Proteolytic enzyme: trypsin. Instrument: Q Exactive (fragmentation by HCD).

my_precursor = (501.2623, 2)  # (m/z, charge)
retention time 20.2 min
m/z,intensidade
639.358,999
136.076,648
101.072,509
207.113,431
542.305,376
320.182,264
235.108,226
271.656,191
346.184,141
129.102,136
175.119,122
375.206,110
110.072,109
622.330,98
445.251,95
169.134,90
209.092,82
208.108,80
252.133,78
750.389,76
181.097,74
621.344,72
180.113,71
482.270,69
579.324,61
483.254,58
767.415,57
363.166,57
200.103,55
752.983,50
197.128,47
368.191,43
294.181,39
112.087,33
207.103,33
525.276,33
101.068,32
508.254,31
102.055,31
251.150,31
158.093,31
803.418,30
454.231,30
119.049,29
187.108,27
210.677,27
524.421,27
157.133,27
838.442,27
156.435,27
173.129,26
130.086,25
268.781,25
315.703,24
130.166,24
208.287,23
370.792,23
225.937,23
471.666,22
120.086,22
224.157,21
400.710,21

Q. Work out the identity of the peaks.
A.
| m/z | ion |
|---|---|
| 175.119 | y(1) +R |
| 346.184 | y(3) +GN |
| 445.251 | y(4) +V |
| 542.305 | y(5) +P |
| 271.656 | y(5)++ |
| 639.358 | y(6) +P |
| 320.182 | y(6)++ |
| 767.415 | y(7) +Q |
| 235.108 | b(2) +YA |
| 363.166 | b(3) +Q |
| 158.093 | y(1)-NH3 |
| 525.276 | y(5)-NH3 |
| 622.330 | y(6)-NH3 |
| 750.389 | y(7)-NH3 |
| 207.113 | a(2) |
| 169.134 | int(PV-CO) |
| 197.128 | int(PV) |
| 200.103 | int(AQ) |
| 294.181 | int(PPV) |
| 368.191 | int(PVGN) |
| 101.072 | Q immonium |
| 112.087 | R-NH3 immonium |
| 136.076 | Y immonium |

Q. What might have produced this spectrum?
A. YAQPPVGNR
Reliability: near certain
Close rivals: nothing close

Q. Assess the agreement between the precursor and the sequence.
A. The mass error is +1.0 ppm, as the calculated m/z is 501.2618.

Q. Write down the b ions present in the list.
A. b2 and b3.

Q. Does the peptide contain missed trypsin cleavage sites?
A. No missed cleavages.

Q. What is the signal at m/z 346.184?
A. Identity of m/z 346.184: y(3) - the last 3 residues (GNR), charge 1+.